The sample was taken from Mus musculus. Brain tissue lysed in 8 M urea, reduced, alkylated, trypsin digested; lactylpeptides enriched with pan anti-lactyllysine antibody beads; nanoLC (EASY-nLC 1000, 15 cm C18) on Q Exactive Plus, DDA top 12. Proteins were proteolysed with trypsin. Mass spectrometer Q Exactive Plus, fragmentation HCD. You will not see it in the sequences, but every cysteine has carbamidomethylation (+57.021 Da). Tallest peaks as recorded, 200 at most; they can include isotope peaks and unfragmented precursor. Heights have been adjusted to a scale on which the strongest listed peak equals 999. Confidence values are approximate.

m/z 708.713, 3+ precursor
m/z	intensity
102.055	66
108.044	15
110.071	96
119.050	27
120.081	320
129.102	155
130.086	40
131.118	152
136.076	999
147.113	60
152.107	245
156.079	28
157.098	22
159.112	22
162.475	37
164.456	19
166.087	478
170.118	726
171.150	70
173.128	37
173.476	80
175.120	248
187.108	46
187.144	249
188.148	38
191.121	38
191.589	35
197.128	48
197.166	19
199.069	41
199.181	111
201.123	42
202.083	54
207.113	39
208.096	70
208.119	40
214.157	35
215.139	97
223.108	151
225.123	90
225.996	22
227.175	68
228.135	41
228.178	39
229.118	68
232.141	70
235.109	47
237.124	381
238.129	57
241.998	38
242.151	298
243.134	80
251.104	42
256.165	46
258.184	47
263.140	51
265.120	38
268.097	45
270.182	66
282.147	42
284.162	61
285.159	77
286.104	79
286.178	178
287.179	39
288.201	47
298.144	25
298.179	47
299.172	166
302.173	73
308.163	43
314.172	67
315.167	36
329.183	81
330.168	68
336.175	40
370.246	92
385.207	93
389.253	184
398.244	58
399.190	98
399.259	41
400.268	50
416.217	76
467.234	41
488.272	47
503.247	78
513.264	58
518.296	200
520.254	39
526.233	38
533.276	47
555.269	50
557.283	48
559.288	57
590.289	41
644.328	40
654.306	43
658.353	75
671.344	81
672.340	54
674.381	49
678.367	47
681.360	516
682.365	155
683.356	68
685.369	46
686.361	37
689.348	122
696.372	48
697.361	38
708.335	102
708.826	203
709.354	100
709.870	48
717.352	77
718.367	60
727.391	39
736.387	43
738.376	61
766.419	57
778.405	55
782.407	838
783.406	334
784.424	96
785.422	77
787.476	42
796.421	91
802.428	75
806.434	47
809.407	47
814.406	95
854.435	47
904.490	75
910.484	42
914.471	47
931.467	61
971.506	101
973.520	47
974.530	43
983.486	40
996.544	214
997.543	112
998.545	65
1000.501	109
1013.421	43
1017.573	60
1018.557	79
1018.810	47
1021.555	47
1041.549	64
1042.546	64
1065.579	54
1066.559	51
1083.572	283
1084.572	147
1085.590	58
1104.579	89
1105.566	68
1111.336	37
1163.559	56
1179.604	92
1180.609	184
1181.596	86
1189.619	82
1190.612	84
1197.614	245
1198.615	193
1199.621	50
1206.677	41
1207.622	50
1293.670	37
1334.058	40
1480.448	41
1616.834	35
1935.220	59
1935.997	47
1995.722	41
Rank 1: LQGVLDSTLNSK(hib)TYETIR
ID confidence: high, 90%
PTMs: hydroxyisobutyrylation on K12; Molecular formula: C92H154N24O33; Theoretical neutral mass: 2123.1110 Da; Explained intensity: 38%; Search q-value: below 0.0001; Protein match: Calcium-dependent secretion activator 1 (Cadps, Q80TJ1); Residues: 1304-1321; Measured neutral mass: 2123.117 Da
Assigned peaks:
102.055  imm E
136.076  imm Y
175.120  y1
214.157  a2
225.123  b2-NH3
242.151  b2
270.182  internal GVL
282.147  b3-NH3
284.162  internal STL-H2O
285.159  internal QGV
288.201  y2
299.172  b3
302.173  internal STL
315.167  internal LNS
329.183  internal TLN
370.246  a4
385.207  internal GVLD
389.253  y3
398.244  b4
416.217  internal NSK(hib)
518.296  y4
681.360  y5
682.365  y5 iso1
782.407  y6
783.406  y6 iso1
796.421  b8-H2O
910.484  b9-NH3
996.544  y7
997.543  y7 iso1
998.545  y7 iso2
1083.572  y8
1084.572  y8 iso1
1179.604  y9-H2O
1197.614  y9
1198.615  y9 iso1
1199.621  y9 iso2
1293.670  y10-NH3